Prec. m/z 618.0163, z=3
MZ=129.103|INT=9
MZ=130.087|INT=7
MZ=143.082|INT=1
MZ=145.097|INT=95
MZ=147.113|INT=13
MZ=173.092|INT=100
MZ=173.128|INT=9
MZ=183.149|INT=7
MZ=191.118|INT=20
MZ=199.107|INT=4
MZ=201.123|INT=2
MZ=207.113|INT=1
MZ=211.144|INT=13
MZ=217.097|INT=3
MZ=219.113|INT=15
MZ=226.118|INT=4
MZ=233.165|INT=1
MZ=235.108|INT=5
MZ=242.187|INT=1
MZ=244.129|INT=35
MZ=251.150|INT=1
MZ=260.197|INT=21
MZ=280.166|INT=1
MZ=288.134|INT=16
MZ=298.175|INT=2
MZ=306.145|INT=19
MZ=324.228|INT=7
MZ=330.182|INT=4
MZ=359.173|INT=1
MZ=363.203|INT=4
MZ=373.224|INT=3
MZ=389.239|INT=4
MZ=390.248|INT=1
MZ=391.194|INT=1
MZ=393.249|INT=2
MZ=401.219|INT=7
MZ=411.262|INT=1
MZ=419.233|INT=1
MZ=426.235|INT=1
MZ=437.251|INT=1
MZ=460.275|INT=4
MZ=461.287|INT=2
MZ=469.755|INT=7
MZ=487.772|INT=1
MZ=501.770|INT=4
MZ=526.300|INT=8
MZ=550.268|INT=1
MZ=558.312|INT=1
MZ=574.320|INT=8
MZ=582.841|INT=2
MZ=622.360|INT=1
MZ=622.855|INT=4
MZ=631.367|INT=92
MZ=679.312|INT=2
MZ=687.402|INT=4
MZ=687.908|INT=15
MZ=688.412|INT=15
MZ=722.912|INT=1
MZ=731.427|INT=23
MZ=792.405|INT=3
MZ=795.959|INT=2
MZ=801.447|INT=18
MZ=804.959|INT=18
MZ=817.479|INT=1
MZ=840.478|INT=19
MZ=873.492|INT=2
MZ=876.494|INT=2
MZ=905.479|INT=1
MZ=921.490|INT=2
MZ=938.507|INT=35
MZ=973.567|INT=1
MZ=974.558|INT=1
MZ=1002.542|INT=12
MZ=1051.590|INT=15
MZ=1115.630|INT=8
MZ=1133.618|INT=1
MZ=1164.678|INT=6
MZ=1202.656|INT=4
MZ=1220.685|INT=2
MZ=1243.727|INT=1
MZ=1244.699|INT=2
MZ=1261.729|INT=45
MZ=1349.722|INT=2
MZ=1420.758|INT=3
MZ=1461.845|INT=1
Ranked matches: {"TAAFSLPLLHNINAELK": "99%"}
Mods: none | Formula: C85H138N22O24 | Theoretical neutral mass: 1851.0254 Da | Error: +0.9 ppm | Bonds covered: 15 of 16 | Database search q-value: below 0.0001 | Order not fixed by the main ion series: T1-A2
Peak labels:
173.092	b2
145.097	a2
631.367	y11(2+)
1261.729	y11
244.129	b3
938.507	y8
731.427	y13(2+)
260.197	y2
191.118	AF-CO internal
306.145	AFS internal
840.478	y15(2+)
804.959	y14(2+)
801.447	b8
288.134	AFS-H2O internal
688.412	PLLHNI internal
1051.590	b10
219.113	AF internal
687.908	y12(2+)
147.113	y1
211.144	LP internal
129.103	y1-H2O
173.128	SL-CO internal
526.300	b10(2+)
574.320	y5
469.755	y8(2+)
130.087	y1-NH3
183.149	LP-CO internal
324.228	LPL internal
1164.678	y10
235.108	FS internal
389.239	y3
226.118	b3-H2O
460.275	y4
687.402	y6
622.855	y11-NH3(2+)
363.203	a4
217.097	FS-H2O internal
1244.699	y11-NH3
461.287	PLLH internal
201.123	SL internal
582.841	y10(2+)
298.175	SLP internal
795.959	y14-H2O(2+)
242.187	y2-H2O
251.150	LH internal
622.360	y11-H2O(2+)
1243.727	y11-H2O
411.262	SLPL internal
1461.845	y13
419.233	AFSL internal
207.113	FS-CO internal
722.912	y13-NH3(2+)
280.166	SLP-H2O internal
391.194	b4
143.082	AA internal
390.248	y3 13C

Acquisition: The biological source of the sample is Photorhabdus laumondii. The study examines how the Hfq-dependent small RNA ArcZ controls specialized metabolite production in entomopathogenic bacteria by base-pairing with the mRNA of the repressor HexA. Label-free proteomics of bacterial cell pellets was used alongside transcriptomics to describe the regulon. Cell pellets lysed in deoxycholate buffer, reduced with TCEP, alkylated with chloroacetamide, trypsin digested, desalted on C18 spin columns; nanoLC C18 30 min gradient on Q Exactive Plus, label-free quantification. Protease for the digest: trypsin.